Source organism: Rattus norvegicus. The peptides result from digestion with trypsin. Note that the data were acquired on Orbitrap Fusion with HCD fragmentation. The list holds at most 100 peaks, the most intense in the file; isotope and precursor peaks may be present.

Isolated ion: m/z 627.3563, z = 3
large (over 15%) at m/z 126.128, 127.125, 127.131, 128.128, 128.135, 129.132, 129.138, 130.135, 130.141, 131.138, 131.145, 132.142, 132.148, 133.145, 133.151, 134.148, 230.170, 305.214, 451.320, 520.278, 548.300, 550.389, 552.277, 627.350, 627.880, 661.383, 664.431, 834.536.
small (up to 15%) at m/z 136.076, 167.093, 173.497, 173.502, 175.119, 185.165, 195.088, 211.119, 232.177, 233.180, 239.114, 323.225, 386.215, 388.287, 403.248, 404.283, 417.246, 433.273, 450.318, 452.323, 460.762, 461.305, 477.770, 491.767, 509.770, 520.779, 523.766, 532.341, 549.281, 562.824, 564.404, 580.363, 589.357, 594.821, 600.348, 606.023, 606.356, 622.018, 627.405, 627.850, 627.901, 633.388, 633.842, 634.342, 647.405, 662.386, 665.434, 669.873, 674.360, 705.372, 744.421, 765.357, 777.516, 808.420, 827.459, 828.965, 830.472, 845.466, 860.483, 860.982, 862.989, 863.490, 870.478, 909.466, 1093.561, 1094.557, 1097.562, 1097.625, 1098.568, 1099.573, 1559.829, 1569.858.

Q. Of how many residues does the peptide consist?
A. Number of residues: 11.

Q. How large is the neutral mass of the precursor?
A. Taking the proton mass 1.00728 off the m/z and then multiplying by 3 gives 1879.047 Da.

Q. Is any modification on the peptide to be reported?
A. Yes. Reportable: a TMTpro tag on the N-terminus, oxidation on M4 and a TMTpro tag on K11.

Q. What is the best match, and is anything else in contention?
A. [+304.2071]-QDLM[+15.9949]THGINVK[+304.2071]
Confidence in the match: secure

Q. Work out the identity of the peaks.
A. 126.128 tag reporter, 127.125 tag reporter, 127.131 tag reporter, 128.128 tag reporter, 128.135 tag reporter, 129.132 tag reporter, 129.138 tag reporter, 130.135 tag reporter, 130.141 tag reporter, 131.138 tag reporter, 131.145 tag reporter, 132.142 tag reporter, 132.148 tag reporter, 133.145 tag reporter, 133.151 tag reporter, 134.148 tag reporter, 305.214 intact tag, 433.273 b1, 451.320 y1, 452.323 y1 iso1, 523.766 b6²⁺, 548.300 b2, 550.389 y2, 552.277 b7²⁺, 606.023 precursor-CH4SO³⁺, 606.356 precursor-CH4SO³⁺ iso1, 633.388 a3, 647.405 y3-NH3, 661.383 b3, 662.386 b3 iso1, 664.431 y3, 665.434 y3 iso1, 744.421 b4-CH4SO, 777.516 y4, 808.420 b4, 834.536 y5, 845.466 b5-CH4SO, 909.466 b5

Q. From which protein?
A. cysteine--tRNA ligase (Cars2, A0A8I5ZXZ9), residues 590 to 600 (not unique: other genes encoding it, 1).

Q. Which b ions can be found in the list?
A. b1, b2, b3, b4, b5, b6 and b7.

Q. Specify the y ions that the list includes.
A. y1, y2, y3, y4 and y5.

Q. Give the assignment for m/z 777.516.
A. m/z 777.516 represents y4, namely the last 4 residues (INVK), charge 1+.